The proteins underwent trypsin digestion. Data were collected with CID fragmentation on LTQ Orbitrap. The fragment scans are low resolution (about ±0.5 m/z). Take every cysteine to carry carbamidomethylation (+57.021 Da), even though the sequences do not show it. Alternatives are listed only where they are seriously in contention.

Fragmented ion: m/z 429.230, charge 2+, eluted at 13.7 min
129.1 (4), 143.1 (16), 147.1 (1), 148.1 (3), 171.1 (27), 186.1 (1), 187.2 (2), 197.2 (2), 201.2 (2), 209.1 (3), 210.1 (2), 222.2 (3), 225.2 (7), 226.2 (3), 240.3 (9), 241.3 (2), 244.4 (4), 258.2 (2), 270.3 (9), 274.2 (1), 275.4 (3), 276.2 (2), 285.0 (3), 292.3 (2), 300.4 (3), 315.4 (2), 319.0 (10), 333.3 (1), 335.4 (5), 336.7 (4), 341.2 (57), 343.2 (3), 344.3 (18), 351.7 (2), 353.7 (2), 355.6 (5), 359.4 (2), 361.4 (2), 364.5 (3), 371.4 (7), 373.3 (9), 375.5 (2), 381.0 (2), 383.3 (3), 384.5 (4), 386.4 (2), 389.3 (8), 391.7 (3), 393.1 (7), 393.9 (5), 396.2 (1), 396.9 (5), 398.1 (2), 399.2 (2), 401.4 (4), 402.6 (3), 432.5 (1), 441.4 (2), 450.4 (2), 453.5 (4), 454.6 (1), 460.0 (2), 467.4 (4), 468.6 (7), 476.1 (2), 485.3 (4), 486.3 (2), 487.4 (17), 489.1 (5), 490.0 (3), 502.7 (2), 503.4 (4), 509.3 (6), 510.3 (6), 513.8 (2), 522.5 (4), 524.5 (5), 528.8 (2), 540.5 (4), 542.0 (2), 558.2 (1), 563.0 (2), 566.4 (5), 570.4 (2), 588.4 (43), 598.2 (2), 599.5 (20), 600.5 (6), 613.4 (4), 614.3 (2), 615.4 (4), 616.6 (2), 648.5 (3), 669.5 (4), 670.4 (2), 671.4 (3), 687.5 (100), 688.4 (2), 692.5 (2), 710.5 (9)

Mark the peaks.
{"y1": 148.1, "y3": 373.3, "y4": 487.4, "y5": 588.4, "y6": 687.5, "y6++": 344.3, "b2": 171.1, "b3": 270.3, "b5": 485.3, "b7": 710.5, "y6-H2O": 669.5, "b5-H2O": 467.4, "a2": 143.1, "b5 isotope": 486.3, "y6 isotope": 688.4}

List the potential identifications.
#1 AVVTNPKE (99%)